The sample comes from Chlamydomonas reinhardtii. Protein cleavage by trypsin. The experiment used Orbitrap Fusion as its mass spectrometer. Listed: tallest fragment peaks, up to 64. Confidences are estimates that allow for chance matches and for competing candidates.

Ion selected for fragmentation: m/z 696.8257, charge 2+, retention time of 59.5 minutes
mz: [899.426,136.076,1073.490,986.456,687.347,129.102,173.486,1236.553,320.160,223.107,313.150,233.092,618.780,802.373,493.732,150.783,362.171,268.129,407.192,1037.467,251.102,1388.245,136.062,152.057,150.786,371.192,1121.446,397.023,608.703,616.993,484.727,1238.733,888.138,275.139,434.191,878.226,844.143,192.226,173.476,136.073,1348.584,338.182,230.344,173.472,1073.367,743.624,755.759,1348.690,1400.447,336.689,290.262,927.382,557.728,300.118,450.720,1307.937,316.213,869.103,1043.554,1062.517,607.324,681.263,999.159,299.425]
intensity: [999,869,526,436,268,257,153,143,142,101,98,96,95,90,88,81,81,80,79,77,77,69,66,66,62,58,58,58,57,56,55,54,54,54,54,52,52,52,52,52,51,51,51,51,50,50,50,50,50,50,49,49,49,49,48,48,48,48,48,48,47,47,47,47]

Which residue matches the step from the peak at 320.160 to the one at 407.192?
Spacing 87.032 -> serine (S), residue mass 87.032.

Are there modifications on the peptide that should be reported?
No.

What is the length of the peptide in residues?
Residue count: 12.

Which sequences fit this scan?
#1 GVYSSPDSVYYR: almost certain, 99%

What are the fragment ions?
129.102  a2
136.076  immonium Y
223.107  internal YS-CO
233.092  internal YS-H2O
251.102  internal YS
300.118  internal SPD
320.160  b3
338.182  y2
407.192  b4
484.727  y8-H2O 2+
493.732  y8 2+
618.780  y10 2+
687.347  y5
802.373  y6
899.426  y7
986.456  y8
1073.490  y9
1236.553  y10